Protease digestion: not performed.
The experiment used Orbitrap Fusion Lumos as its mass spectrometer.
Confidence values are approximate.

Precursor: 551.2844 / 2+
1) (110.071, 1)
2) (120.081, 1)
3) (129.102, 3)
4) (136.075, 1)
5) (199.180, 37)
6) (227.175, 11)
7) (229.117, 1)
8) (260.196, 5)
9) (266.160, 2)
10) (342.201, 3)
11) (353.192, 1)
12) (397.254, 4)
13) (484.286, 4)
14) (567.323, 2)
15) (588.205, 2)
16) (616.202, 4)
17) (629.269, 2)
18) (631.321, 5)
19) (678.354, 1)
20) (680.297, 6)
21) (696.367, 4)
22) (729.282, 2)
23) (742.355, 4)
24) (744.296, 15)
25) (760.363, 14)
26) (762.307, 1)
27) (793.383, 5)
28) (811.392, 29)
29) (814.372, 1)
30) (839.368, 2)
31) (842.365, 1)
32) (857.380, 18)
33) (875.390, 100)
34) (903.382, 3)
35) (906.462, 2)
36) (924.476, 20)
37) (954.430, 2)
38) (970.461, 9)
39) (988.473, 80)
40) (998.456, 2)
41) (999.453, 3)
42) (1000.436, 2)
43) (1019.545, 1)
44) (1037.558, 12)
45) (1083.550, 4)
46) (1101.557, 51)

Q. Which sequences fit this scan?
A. ILDEM(ox)SHKL
Estimated confidence: very high

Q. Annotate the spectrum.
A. y2 = 260.196 | y3 = 397.254 | y4 = 484.286 | y5 = 631.321 | y6 = 760.363 | y7 = 875.390 | y8 = 988.473 | b2 = 227.175 | b3 = 342.201 | b7 = 842.365 | b8 = 970.461 | y5-CH4SO = 567.323 | y6-CH4SO = 696.367 | y6-H2O = 742.355 | y7-CH4SO = 811.392 | y7-H2O = 857.380 | y8-CH4SO = 924.476 | b8-CH4SO = 906.462 | a2 = 199.180 | a7 = 814.372 | parent = 1101.557 | int. LD = 229.117 | int. HK = 266.160 | int. SHK = 353.192 | immonium H = 110.071

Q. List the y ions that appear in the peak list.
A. y2, y3, y4, y5, y6, y7 and y8.

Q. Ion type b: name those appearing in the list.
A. b2, b3, b7 and b8.

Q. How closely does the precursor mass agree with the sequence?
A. A theoretical m/z of 551.2841 puts the error at +0.6 ppm.

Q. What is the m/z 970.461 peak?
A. m/z 970.461 is b8: the first 8 residues (ILDEMSHK), charge 1+.